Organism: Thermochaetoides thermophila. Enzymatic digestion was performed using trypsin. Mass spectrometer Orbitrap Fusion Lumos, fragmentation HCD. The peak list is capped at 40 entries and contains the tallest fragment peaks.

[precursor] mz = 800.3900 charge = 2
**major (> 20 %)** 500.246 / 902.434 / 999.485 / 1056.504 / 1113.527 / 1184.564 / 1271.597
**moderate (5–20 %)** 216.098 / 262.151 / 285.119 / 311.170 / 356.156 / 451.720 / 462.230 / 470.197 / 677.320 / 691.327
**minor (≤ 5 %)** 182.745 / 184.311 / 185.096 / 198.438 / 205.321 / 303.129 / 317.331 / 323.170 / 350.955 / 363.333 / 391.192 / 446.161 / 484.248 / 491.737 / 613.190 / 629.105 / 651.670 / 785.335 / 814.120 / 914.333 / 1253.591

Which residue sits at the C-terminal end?
Arginine (R)

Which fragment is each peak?
1113.527 = y11, 999.485 = y9, 1271.597 = y13, 1056.504 = y10, 1184.564 = y12, 500.246 = y9²⁺, 902.434 = y8, 677.320 = y6, 216.098 = internal-SQ, 262.151 = y2, 691.327 = y14-H2O²⁺, 462.230 = y4, 311.170 = b3-H2O, 285.119 = internal-SQS-H2O, 451.720 = y8²⁺, 391.192 = y3, 1253.591 = y13-H2O, 303.129 = internal-SQS, 491.737 = y9-NH3²⁺, 323.170 = internal-PPQ

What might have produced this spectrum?
ISQSAGGPPQSQAESR (confidence 99%)

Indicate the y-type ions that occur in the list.
y2, y3, y4, y6, y8, y9, y10, y11, y12 and y13.

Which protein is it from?
SPX domain-containing protein (CTHT_0008280, G0S006, Chaetomium thermophilum), residues 694 to 709.

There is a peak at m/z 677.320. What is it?
m/z 677.320 corresponds to y6, i.e. the last 6 residues (SQAESR), charge 1+.

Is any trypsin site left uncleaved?
None present.